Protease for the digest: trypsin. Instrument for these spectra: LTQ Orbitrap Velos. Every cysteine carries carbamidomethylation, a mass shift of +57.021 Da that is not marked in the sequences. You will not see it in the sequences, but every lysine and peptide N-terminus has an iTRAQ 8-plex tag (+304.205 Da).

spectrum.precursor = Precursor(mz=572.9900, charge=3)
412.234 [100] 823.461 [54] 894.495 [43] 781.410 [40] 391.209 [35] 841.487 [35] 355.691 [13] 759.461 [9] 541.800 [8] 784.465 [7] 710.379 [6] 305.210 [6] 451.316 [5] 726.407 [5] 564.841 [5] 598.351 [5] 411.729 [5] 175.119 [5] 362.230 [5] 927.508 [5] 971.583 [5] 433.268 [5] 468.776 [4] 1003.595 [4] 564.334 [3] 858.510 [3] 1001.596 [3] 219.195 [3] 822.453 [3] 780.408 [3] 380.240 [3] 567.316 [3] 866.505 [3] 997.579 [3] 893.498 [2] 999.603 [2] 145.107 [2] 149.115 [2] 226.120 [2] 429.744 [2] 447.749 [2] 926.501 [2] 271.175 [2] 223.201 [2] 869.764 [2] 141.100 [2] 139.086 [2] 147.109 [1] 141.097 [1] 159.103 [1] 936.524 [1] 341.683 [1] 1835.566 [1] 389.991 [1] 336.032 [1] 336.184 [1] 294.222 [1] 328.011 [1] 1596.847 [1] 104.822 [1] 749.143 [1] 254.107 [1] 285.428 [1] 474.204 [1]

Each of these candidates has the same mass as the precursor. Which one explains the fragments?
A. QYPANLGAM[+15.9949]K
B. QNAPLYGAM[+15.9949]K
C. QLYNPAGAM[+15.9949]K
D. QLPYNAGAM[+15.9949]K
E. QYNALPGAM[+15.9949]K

It is E, QYNALPGAM[+15.9949]K. For the b and y ions, the match counts are 4 for A, 4 for B, 7 for C, 4 for D and 10 for E.

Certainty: 99%
Annotation: 412.23: y5^2+, 823.46: y5, 894.50: b5, 781.41: b4, 759.46: y5-CH4SO, 710.38: b3, 305.21: intact tag, 451.32: y1, 726.41: y4, 598.35: y2, 433.27: b1, 468.78: y6^2+, 567.32: prec-NH3^3+, 866.51: a5